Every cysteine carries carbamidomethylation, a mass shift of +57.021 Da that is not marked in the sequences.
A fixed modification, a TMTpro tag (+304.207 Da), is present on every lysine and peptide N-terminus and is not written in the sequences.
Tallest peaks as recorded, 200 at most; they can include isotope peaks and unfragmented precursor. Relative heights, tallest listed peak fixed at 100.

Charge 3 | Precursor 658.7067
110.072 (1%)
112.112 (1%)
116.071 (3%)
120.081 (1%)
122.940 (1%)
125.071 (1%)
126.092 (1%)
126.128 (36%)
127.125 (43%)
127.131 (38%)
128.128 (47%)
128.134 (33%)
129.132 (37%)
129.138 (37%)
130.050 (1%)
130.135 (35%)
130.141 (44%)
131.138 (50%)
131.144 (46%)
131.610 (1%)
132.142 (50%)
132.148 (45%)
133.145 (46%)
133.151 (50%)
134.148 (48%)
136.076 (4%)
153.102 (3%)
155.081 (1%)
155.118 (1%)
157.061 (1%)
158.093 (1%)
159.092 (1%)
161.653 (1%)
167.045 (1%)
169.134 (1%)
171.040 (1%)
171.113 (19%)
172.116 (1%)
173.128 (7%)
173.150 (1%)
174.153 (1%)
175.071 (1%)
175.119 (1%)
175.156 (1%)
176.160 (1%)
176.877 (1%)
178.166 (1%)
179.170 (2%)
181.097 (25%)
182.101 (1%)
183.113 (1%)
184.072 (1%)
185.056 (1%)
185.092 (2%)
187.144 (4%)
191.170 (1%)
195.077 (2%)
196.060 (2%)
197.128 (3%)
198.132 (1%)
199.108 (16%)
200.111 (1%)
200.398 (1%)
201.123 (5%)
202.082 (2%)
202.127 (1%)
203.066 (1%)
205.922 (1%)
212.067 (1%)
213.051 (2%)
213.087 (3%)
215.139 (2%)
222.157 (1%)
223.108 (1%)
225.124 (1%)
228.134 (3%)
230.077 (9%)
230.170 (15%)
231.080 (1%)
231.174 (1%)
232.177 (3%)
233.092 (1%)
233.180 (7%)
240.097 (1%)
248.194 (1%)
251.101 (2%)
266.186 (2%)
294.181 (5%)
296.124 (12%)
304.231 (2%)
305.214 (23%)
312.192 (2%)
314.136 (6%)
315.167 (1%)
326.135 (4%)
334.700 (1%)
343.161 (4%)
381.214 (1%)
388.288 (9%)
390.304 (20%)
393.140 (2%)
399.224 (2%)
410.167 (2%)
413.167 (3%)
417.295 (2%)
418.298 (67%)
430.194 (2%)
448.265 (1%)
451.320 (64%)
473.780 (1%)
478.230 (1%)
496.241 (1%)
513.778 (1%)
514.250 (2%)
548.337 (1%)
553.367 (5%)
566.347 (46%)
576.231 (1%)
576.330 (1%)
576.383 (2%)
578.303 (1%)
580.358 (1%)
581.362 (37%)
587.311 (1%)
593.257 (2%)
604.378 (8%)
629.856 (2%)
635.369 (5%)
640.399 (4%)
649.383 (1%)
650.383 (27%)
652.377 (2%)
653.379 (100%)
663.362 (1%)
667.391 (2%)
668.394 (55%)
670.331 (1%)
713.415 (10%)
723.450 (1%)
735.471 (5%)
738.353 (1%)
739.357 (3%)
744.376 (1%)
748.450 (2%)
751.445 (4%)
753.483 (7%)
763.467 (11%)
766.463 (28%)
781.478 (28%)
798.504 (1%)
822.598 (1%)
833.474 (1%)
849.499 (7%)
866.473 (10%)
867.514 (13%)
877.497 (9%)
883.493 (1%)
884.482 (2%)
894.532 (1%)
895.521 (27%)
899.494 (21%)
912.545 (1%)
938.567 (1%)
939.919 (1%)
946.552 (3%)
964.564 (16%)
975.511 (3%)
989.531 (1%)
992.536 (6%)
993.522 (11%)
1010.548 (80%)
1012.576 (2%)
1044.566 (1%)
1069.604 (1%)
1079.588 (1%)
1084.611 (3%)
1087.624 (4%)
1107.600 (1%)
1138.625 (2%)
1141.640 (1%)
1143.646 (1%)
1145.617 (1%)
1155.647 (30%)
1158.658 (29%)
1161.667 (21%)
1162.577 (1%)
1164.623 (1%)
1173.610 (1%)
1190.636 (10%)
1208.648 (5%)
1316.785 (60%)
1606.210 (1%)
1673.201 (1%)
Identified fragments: y1 (451.320), y2 (566.347), y3 (653.379), y4 (766.463), y5 (867.514), y6 (964.564), y7 (1079.588), b1 (418.298), b2 (581.362), b3 (668.394), b4 (781.478), b5 (895.521), b6 (1010.548), b7 (1107.600), b8 (1208.648), y2-H2O (548.337), y3-H2O (635.369), y4-H2O (748.450), y5-H2O (849.499), y6-H2O (946.552), y6-H2O^2+ (473.780), b3-H2O (650.383), b4-H2O (763.467), b6-H2O (992.536), b6-NH3 (993.522), b8-H2O (1190.636), a1 (390.304), a2 (553.367), a3 (640.399), a4 (753.483), int(PT-CO) (171.113), int(SL-CO) (173.128), int(SD-CO) (175.071), int(PT-H2O) (181.097), int(SL-H2O) (183.113), int(SD-H2O) (185.056), int(DP-CO) (185.092), int(TL-CO) (187.144), int(TL-H2O) (197.128), int(PT) (199.108), int(SL) (201.123), int(ND-CO) (202.082), int(SD) (203.066), int(DP) (213.087), int(TL) (215.139), int(YS-CO) (223.108), int(LN) (228.134), int(ND) (230.077), int(YS-H2O) (233.092), int(YS) (251.101), int(PTL-H2O) (294.181), int(DPT-H2O) (296.124), int(PTL) (312.192), int(DPT) (314.136), int(SLN) (315.167), int(LND) (343.161), int(PTLS) (399.224), int(SLND) (430.194), int(YSLN) (478.230), int(PTLSD) (514.250), Y immonium (136.076), tag ion (305.214), tag reporter (126.128), tag reporter (127.125), tag reporter (127.131), tag reporter (128.128), tag reporter (128.134), tag reporter (129.132), tag reporter (129.138), tag reporter (130.135), tag reporter (130.141), tag reporter (131.138), tag reporter (131.144), tag reporter (132.142), tag reporter (132.148), tag reporter (133.145), tag reporter (133.151), tag reporter (134.148), int(PT-CO) isotope (172.116), int(PT-H2O) isotope (182.101), int(TL-H2O) isotope (198.132), int(PT) isotope (200.111), int(SL) isotope (202.127), int(ND) isotope (231.080)
First choice: LYSLNDPTLSDK (confidence 0.99)
Modified residues: only the fixed ones
Molecular formula: C76[13C]14H146N16[15N]4O28
Protein match: Blood vessel epicardial substance (BVES, A0A9F2MYN1)
Protein positions: 260-271
Species: Python bivittatus
Neutral mass: 1973.098 Da
Residues the ladder does not order: none

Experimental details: The sample under study is from Python bivittatus. Experimental condition: material: heart ventricle tissue; mixed: pooled feeding timepoints (TMT multiplex). The digesting enzyme was trypsin. Measured on Q Exactive HF-X. Where isotope peaks gave a fragment's charge, it was converted to its singly charged m/z.